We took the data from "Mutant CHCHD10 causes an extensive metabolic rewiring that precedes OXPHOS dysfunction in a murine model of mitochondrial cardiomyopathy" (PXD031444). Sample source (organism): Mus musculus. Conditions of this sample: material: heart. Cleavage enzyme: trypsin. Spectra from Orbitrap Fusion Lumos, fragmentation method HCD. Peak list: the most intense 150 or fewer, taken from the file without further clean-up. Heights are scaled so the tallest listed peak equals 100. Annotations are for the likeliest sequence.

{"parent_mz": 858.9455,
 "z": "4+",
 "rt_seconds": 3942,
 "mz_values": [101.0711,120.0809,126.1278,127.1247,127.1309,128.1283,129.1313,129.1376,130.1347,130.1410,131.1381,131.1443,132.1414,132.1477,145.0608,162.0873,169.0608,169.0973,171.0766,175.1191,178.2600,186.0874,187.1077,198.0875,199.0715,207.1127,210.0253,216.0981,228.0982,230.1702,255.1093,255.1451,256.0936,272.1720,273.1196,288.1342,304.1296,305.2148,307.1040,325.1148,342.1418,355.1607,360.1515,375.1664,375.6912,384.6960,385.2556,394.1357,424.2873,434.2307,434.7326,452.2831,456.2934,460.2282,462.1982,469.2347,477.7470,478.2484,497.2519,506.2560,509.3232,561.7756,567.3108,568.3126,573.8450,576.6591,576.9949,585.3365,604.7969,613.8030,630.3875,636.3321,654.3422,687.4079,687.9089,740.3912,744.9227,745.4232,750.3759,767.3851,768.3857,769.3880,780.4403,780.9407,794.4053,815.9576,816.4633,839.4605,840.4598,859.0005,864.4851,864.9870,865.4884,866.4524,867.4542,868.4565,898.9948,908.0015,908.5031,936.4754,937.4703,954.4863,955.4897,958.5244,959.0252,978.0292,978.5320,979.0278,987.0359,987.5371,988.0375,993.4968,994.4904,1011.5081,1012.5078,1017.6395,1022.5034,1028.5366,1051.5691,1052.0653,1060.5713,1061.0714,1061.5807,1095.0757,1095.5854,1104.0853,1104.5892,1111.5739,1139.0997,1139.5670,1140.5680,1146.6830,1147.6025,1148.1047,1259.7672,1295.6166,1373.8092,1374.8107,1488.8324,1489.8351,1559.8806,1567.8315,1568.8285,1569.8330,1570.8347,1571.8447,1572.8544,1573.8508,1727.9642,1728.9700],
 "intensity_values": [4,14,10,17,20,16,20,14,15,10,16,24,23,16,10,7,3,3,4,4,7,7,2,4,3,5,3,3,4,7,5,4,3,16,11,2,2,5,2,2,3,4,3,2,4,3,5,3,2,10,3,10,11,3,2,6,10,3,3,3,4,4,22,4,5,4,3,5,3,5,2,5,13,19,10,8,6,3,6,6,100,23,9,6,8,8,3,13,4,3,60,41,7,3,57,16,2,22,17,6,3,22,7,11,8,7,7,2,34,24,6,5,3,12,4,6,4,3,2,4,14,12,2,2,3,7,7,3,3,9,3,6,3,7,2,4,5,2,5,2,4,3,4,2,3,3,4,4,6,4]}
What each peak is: 101.07 imm(Q), 120.08 imm(F), 126.13 reporter ion, 127.12 reporter ion, 127.13 reporter ion, 128.13 reporter ion, 129.13 reporter ion, 129.14 reporter ion, 130.13 reporter ion, 130.14 reporter ion, 131.14 reporter ion, 131.14 reporter ion, 132.14 reporter ion, 132.15 reporter ion, 145.06 int(SG), 169.10 int(PA), 175.12 y1, 186.09 int(GQ), 187.11 int(VS), 198.09 int(QS-H2O), 216.10 int(QS), 255.11 int(SGQ-H2O), 255.15 y2-NH3, 272.17 y2, 273.12 int(SGQ), 305.21 cleaved tag, 355.16 int(PAAD), 360.15 int(SGQS), 385.26 y3, 424.29 a1, 452.28 b1, 456.29 y4, 509.32 y6²⁺, 567.31 b2, 568.31 b2 iso1, 573.85 y7²⁺, 576.66 y13³⁺, 576.99 y13³⁺ iso1, 585.34 y5, 630.39 y8²⁺, 636.33 b3-H2O, 654.34 b3, 687.41 y9²⁺, 687.91 y9²⁺ iso1, 740.39 a4, 744.92 y10²⁺, 745.42 y10²⁺ iso1, 750.38 b4-H2O, 768.39 b4, 769.39 b4 iso1, 780.44 y11²⁺, 780.94 y11²⁺ iso1, 815.96 y12²⁺, 816.46 y12²⁺ iso1, 839.46 a5, 840.46 a5 iso1, 864.49 y13²⁺, 864.99 y13²⁺ iso1, 865.49 y13²⁺ iso2, 867.45 b5, 868.46 b5 iso1, 898.99 y14-H2O²⁺, 908.00 y14²⁺, 908.50 y14²⁺ iso1, 936.48 b6-H2O, 937.47 b6-H2O iso1, 954.49 b6, 955.49 b6 iso1, 958.52 y15²⁺, 959.03 y15²⁺ iso1, 978.03 y16-H2O²⁺, 978.53 y16-H2O²⁺ iso1, 979.03 y16-H2O²⁺ iso2, 987.04 y16²⁺, 987.54 y16²⁺ iso1, 988.04 y16²⁺ iso2, 993.50 b7-H2O, 1011.51 b7, 1012.51 b7 iso1, 1017.64 y6, 1051.57 y17-H2O²⁺, 1052.07 y17-NH3²⁺, 1060.57 y17²⁺, 1061.07 y17²⁺ iso1, 1061.58 y17²⁺ iso2, 1095.08 y18-H2O²⁺, 1095.59 y18-H2O²⁺ iso1, 1104.09 y18²⁺, 1104.59 y18²⁺ iso1, 1111.57 a8, 1139.57 b8, 1140.57 b8 iso1, 1146.68 y7, 1147.60 y19²⁺, 1148.10 y19²⁺ iso1, 1259.77 y8, 1295.62 b10-H2O, 1373.81 y9, 1374.81 y9 iso1, 1488.83 y10, 1489.84 y10 iso1, 1559.88 y11, 1727.96 y13, 1728.97 y13 iso1
Possible sequences:
#1 [+304.2071]-FDSNVSGQSSFGTSPAADNIEK[+304.2071]EALPR	firm, 99%
Modified residues: a TMTpro tag on the N-terminus and a TMTpro tag on K22
Formula: C136[13C]14H236N36[15N]4O51
Calculated monoisotopic mass: 3431.7454 Da
Share of listed intensity explained: 86%
Cleavages seen: 26 of 26
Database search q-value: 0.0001
Protein: OCIA domain-containing protein 1 (Ociad1, Q9CRD0)
Location: 134-160
Taxon: Mus musculus
Residues the ladder does not order: none